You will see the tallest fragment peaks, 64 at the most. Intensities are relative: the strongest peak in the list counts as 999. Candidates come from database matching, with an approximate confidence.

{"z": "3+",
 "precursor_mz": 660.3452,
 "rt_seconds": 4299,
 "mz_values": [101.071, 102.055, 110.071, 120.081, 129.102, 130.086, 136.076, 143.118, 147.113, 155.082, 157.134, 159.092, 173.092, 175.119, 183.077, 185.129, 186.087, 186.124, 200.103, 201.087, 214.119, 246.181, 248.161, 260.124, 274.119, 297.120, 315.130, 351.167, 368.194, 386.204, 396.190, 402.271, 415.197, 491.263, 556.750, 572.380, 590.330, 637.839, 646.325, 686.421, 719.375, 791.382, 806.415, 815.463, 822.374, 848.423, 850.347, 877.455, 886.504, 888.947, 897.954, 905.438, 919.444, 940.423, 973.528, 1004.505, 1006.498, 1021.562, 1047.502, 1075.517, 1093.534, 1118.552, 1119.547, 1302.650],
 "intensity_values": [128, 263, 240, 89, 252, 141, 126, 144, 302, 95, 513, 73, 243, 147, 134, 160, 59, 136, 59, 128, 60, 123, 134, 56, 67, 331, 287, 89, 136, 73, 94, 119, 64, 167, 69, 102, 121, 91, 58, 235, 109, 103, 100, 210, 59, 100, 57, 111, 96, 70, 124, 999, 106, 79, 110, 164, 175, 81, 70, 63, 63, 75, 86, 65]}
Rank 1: AINAAHVEAESAENGIGVVK (prob. 0.99)
PTMs: none
Formula: C84H139N25O30
Mass error: +0.9 ppm
Order taken from the database: A1-I2, N3-V7, G15-I16, G17-V18
Matched peaks: 102.055 (imm. E), 110.071 (imm. H), 129.102 (y1-18), 130.086 (y1-17), 147.113 (y1), 157.134 (a2), 185.129 (b2), 246.181 (y2), 297.120 (internal AEN-18), 315.130 (internal AEN), 402.271 (y4), 572.380 (y6), 686.421 (y7), 806.415 (b8), 815.463 (y8), 877.455 (b9), 886.504 (y9), 888.947 (y18-18^2), 897.954 (y18^2), 973.528 (y10), 1006.498 (b10), 1075.517 (b11-18), 1093.534 (b11), 1302.650 (y13)

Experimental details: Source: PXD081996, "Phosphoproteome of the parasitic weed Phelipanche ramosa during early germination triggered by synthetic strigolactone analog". Sample details: organism: Phelipanche ramosa; material: seeds. The protease used was trypsin. Spectra from Orbitrap Exploris 240, fragmentation method HCD.